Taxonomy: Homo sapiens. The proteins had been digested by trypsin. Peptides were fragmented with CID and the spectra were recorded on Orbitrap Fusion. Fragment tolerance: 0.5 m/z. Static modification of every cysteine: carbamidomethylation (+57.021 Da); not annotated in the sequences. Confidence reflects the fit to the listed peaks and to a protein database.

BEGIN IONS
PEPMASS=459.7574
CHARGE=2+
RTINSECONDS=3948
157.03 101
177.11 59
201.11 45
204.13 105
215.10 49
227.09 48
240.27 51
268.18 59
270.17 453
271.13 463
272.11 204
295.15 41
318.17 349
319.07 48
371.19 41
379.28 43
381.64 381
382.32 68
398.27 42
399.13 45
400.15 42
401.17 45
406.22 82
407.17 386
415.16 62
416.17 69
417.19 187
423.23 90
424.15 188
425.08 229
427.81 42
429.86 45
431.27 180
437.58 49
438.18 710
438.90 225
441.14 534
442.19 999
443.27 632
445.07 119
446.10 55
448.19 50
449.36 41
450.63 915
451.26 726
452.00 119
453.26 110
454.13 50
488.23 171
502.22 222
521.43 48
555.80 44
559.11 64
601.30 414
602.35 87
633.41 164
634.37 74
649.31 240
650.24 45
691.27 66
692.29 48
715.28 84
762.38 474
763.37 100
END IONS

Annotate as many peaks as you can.
157.03 b1, 204.13 y2, 270.17 b2, 318.17 y3, 381.64 y7^2, 399.13 b3-18, 417.19 b3, 431.27 y4, 450.63 p-18^2, 488.23 b4, 502.22 y5, 601.30 b5, 602.35 b5 isotope, 649.31 y6, 650.24 y6 isotope, 715.28 b6, 762.38 y7, 763.37 y7 isotope

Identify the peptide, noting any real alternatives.
(carb)-ILM(ox)AINGK (probable, 85%)

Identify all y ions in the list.
y2, y3, y4, y5, y6 and y7.

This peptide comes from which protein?
Membrane-associated progesterone receptor component 1 (PGRMC1, O00264), residues 89 to 96.